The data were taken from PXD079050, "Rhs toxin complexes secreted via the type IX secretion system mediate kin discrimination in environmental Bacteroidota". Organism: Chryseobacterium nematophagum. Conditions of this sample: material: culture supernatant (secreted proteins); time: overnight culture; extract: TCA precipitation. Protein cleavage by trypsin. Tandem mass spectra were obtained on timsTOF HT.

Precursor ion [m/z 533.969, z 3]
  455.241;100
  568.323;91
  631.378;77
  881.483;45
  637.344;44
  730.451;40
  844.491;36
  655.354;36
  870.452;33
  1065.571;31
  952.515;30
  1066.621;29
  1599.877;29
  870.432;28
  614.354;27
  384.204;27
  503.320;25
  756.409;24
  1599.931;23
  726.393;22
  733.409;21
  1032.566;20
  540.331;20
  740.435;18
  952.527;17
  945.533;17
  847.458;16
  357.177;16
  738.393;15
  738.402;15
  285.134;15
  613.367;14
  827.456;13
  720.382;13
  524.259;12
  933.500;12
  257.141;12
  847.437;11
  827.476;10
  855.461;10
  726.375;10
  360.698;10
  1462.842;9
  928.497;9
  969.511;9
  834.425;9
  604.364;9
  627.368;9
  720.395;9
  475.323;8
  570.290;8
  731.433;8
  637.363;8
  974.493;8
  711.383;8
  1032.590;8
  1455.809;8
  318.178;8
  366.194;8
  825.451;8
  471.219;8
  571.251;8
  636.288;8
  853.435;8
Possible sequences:
* HFVALSTNVQEVKK [0.99]
Mods: none
Molecular formula: C72H118N20O21
Calculated monoisotopic mass: 1598.8780 Da
Intensity explained: 58%
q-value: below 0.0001
Protein match: Glucose-6-phosphate isomerase (pgi, A0A3M7LCY7)
Residues: 237-250
Species: Chryseobacterium nematophagum
Measured neutral mass: 1598.885 Da
Stretches of unproven order: E11-K14
Peaks accounted for:
| m/z | ion |
|---|---|
| 503.320 | y4 |
| 631.378 | y5 |
| 730.451 | y6 |
| 844.491 | y7 |
| 945.533 | y8 |
| 1032.566 | y9 |
| 1462.842 | y13 |
| 285.134 | b2 |
| 384.204 | b3 |
| 455.241 | b4 |
| 568.323 | b5 |
| 655.354 | b6 |
| 756.409 | b7 |
| 870.452 | b8 |
| 969.511 | b9 |
| 613.367 | y5-H2O |
| 614.354 | y5-NH3 |
| 827.456 | y7-NH3 |
| 928.497 | y8-NH3 |
| 366.194 | b3-H2O |
| 637.344 | b6-H2O |
| 738.393 | b7-H2O |
| 853.435 | b8-NH3 |
| 257.141 | a2 |
| 540.331 | a5 |
| 357.177 | int. VQE |
| 471.219 | int. NVQE |